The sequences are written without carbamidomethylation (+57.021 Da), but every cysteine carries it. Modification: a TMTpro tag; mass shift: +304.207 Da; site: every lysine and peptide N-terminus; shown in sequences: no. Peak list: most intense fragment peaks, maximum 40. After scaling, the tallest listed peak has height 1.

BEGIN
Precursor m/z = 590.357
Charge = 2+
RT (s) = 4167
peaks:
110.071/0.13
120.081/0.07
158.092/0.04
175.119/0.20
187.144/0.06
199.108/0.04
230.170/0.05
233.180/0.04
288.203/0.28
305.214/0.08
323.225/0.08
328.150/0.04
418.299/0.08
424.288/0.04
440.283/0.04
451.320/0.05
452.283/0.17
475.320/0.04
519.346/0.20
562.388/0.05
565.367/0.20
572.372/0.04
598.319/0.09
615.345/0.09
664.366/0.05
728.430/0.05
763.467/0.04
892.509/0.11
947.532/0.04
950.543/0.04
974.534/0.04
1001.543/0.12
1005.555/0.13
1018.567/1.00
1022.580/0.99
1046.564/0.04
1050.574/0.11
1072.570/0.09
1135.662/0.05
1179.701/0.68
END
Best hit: FLPTELR 95%
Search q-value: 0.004 | Neutral mass: 1178.699 Da
Identified fragments:
imm F: 120.081
y(1)-NH3: 158.092
y(1): 175.119
y(2): 288.203
cleaved tag: 305.214
int(PTE): 328.150
a(1): 424.288
b(1): 452.283
b(2): 565.367
y(5)-NH3: 598.319
y(5): 615.345
y(6): 728.430
b(4): 763.467
b(5): 892.509
prec: 1179.701

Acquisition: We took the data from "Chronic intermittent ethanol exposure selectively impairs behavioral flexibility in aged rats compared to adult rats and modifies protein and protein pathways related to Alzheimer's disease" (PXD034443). Derived from Rattus norvegicus. Sample details: material: hippocampus; time: aged (70 weeks old at start); tmt mix: ethanol gavage and water gavage rats; fraction: 11. The peptides come from proteins digested with trypsin. The experiment used Q Exactive HF as its mass spectrometer.